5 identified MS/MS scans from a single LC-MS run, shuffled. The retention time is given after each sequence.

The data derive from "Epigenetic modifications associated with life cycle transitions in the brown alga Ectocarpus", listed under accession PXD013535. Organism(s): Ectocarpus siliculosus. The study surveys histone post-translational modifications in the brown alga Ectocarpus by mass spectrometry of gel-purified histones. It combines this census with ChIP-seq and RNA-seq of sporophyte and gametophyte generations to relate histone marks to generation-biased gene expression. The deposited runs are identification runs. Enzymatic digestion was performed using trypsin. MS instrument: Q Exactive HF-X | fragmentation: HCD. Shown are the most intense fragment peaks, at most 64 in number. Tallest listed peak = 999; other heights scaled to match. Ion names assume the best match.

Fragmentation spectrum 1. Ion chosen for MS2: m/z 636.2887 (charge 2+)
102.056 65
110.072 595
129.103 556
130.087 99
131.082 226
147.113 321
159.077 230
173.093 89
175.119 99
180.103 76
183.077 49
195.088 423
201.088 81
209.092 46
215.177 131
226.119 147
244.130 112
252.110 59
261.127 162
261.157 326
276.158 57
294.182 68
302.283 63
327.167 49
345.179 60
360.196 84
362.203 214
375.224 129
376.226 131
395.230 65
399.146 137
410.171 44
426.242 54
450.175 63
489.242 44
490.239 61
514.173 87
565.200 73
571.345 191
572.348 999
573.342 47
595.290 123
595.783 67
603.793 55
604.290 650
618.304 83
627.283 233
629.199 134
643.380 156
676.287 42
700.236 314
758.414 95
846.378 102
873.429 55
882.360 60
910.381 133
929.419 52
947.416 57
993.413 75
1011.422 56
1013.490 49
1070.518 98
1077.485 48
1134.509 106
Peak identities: 147.11 (y1), 261.16 (y2), 362.20 (y3), 572.35 (y5), 643.38 (y6), 758.41 (y7), 873.43 (y8), 1077.49 (y10), 1134.51 (y11), 195.09 (b2), 252.11 (b3), 399.15 (b4), 514.17 (b5), 629.20 (b6), 700.24 (b7), 910.38 (b9), 1011.42 (b10), 129.10 (y1-H2O), 130.09 (y1-NH3), 244.13 (y2-NH3), 345.18 (y3-NH3), 1013.49 (y10-CH4SO), 1070.52 (y11-CH4SO), 450.18 (b5-CH4SO), 565.20 (b6-CH4SO), 846.38 (b9-CH4SO), 993.41 (b10-H2O), 604.29 (parent-CH4SO 2+), 627.28 (parent-H2O 2+), 110.07 (imm. H)
Top hit: HGGM(ox)N(deam)DAPLTNK [secure]
tR = 20.9 min

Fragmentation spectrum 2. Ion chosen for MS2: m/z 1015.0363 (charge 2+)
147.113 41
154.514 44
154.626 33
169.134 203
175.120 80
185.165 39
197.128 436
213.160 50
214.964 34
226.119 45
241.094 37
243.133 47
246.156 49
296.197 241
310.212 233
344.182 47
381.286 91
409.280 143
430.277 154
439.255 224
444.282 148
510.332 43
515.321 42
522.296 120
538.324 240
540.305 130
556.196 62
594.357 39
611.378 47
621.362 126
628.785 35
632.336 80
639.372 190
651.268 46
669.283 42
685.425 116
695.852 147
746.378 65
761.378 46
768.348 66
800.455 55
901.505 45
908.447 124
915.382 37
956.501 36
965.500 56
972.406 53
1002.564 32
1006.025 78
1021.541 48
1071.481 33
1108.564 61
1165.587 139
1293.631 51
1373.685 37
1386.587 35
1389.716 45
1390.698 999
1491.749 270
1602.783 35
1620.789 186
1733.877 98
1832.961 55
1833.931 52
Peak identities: 175.12 (y1), 246.16 (y2), 430.28 (y4), 632.34 (y6), 761.38 (y7), 908.45 (y8), 1021.54 (y9), 1108.56 (y10), 1165.59 (y11), 1390.70 (y13), 695.85 (y13 2+), 1491.75 (y14), 746.38 (y14 2+), 1620.79 (y15), 1733.88 (y16), 965.50 (y18 2+), 197.13 (b2), 296.20 (b3), 409.28 (b4), 538.32 (b5), 639.37 (b6), 1602.78 (y15-H2O), 956.50 (y18-H2O 2+), 621.36 (b6-H2O), 169.13 (a2), 381.29 (a4), 510.33 (a5), 611.38 (a6), 1006.03 (parent-H2O 2+), 185.17 (VL-CO internal), 213.16 (VL internal), 226.12 (PQ internal), 243.13 (LE internal), 310.21 (PVL internal), 344.18 (LET internal), 439.26 (PVLE internal), 540.31 (PVLET internal)
Top hit: VPVLETPQGSIFESN(deam)AIAR [secure]
tR = 77.7 min

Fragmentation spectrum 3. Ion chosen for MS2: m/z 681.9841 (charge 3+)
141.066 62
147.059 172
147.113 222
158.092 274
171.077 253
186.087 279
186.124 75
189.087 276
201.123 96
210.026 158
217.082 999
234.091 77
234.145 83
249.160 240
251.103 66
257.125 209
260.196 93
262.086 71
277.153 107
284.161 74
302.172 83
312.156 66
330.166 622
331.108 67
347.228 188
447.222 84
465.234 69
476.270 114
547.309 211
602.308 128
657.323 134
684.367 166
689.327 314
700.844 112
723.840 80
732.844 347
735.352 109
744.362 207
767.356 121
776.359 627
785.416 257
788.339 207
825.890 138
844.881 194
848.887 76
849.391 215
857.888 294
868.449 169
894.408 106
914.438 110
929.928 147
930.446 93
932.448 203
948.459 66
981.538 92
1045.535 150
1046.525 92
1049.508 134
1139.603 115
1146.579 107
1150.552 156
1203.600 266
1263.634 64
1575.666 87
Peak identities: 147.11 (y1), 260.20 (y2), 347.23 (y3), 476.27 (y4), 547.31 (y5), 684.37 (y6), 785.42 (y7), 932.45 (y8), 1045.54 (y9), 1146.58 (y10), 1203.60 (y11), 602.31 (y11 2+), 689.33 (y12 2+), 732.84 (y13 2+), 776.36 (y14 2+), 857.89 (y15 2+), 914.44 (y16 2+), 217.08 (b2), 330.17 (b3), 868.45 (y8-CH4SO), 981.54 (y9-CH4SO), 1139.60 (y11-CH4SO), 700.84 (y13-CH4SO 2+), 723.84 (y13-H2O 2+), 744.36 (y14-CH4SO 2+), 767.36 (y14-H2O 2+), 825.89 (y15-CH4SO 2+), 848.89 (y15-H2O 2+), 312.16 (b3-H2O), 189.09 (a2), 302.17 (a3), 201.12 (SI internal), 234.09 (SC(pam)-CO internal), 249.16 (LY-CO internal), 251.10 (YS internal), 262.09 (SC(pam) internal), 277.15 (LY internal)
Top hit: TDLYSSC(pam)GTLM(ox)THAESIK [probable]
tR = 47.9 min

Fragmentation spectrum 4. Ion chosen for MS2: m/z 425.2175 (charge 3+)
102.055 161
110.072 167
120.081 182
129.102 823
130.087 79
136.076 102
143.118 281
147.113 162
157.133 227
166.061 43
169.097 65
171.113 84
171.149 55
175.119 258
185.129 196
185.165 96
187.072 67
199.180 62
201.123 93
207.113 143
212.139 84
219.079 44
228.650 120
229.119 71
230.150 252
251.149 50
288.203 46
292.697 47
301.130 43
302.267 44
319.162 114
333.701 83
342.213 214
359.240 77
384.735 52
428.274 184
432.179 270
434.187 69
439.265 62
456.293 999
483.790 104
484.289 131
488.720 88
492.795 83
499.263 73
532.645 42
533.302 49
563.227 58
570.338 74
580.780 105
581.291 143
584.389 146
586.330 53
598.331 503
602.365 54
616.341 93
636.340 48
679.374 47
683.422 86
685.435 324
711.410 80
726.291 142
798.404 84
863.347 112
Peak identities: 147.11 (y1), 319.16 (y3), 434.19 (y4), 563.23 (y5), 726.29 (y6), 863.35 (y7), 432.18 (y7 2+), 488.72 (y8 2+), 580.78 (y10 2+), 185.13 (b2), 711.41 (b6), 129.10 (y1-H2O), 130.09 (y1-NH3), 157.13 (a2), 683.42 (a6), 102.06 (imm. E), 110.07 (imm. H), 136.08 (imm. Y)
Top hit: IALIHYEN(deam)GDK [secure]
tR = 43.1 min

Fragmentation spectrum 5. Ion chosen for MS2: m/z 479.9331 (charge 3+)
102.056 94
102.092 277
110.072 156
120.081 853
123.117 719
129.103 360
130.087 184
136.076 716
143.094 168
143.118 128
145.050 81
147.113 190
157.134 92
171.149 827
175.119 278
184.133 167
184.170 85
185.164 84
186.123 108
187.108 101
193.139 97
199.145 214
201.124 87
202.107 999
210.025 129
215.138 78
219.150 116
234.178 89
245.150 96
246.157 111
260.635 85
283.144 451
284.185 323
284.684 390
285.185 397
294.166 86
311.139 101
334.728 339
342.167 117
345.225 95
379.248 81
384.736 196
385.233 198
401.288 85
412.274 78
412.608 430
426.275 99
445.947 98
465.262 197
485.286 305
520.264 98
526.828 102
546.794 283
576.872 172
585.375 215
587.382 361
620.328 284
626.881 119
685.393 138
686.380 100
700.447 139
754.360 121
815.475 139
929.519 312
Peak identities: 175.12 (y1), 246.16 (y2), 345.23 (y3), 700.45 (y6), 815.48 (y7), 929.52 (y8), 465.26 (y8 2+), 546.79 (y9 2+), 620.33 (y10 2+), 199.15 (b2), 171.15 (a2), 120.08 (imm. F), 136.08 (imm. Y)
Top hit: VVFYNDLNKVAR [secure]
tR = 49.5 min